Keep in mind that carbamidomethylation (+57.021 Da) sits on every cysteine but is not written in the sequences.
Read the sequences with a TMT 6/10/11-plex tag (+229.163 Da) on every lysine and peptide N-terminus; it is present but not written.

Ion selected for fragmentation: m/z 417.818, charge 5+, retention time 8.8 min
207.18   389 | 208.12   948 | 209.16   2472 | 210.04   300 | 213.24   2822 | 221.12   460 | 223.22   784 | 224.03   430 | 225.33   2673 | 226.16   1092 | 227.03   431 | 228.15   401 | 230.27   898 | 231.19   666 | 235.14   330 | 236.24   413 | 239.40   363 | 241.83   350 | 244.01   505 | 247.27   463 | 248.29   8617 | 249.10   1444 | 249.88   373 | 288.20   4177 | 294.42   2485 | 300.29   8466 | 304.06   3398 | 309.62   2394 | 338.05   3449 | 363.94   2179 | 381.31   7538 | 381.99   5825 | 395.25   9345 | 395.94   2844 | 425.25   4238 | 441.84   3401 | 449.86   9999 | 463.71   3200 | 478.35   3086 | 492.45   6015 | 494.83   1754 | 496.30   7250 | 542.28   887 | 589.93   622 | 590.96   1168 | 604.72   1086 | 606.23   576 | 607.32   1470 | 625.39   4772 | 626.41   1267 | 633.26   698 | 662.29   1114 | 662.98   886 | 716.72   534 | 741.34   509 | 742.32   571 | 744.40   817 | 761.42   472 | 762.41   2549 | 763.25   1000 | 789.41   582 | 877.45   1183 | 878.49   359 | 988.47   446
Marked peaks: 625.39 [y5]; 762.41 [y6 +H]; 381.99 [y6++]; 662.29 [b10++]; 607.32 [y5-H2O]; 744.40 [y6-H2O]; 626.41 [y5 M+1]; 763.25 [y6 M+1]
What it could be: {"VIAGQFFGHHHTDSFR": "85%"}
Elemental formula: C93[13C]4H138N27[15N]O24
Intensity explained: 13%
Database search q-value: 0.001
Protein match: Acid sphingomyelinase-like phosphodiesterase 3b (Smpdl3b, P58242)
Location: 269-284
Neutral mass: 2084.054 Da

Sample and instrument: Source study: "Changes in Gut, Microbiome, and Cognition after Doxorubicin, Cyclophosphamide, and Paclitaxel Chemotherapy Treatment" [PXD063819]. Organism: Mus musculus. Peptides were produced with trypsin as the protease. Measurements were performed with Orbitrap Eclipse as the instrument. MS2 resolution: low (0.5 m/z tolerance).